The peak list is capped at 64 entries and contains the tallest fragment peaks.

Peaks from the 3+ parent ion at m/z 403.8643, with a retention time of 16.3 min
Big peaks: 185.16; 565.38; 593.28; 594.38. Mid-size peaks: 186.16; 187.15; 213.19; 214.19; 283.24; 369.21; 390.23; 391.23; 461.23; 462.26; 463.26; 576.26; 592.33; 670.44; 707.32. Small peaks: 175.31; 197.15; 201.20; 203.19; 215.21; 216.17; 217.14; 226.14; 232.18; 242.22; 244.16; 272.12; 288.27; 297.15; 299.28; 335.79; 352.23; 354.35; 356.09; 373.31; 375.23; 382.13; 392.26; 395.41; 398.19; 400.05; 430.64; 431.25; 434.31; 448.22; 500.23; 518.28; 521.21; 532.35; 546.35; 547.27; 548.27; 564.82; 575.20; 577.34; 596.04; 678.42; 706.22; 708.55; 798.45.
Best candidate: EGQPQGLMHGR - very strong
Chemical formula: C49H80N18O16S; Theoretical neutral mass: 1208.5720 Da; Error: -0.8 ppm; Backbone bonds with an ion: 6 of 10; From protein: G-patch domain and KOW motifs-containing protein (Gpkow, Q56A08); Taxon: Mus musculus; Observed mass: 1208.571 Da
Explained peaks: 175.31 -> y1, 185.16 -> y3^2+, 232.18 -> y2, 297.15 -> b3-H2O, 335.79 -> y6^2+, 352.23 -> y3-NH3, 369.21 -> y3, 500.23 -> y4, 518.28 -> b10^2+, 670.44 -> y6, 798.45 -> y7

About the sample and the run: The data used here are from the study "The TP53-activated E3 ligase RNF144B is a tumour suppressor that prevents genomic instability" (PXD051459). Derived from Mus musculus. Sample details: material: oncogene-expressing (E1A, HRas G12V) mouse embryonic fibroblasts; genotype: Rnf144b knockdown (shRNA); medium: DMEM with 10% FBS. Digest: trypsin. MS2 spectra: HCD, acquired on Orbitrap Eclipse. Fragment masses are of low resolution, good to about 0.5 m/z.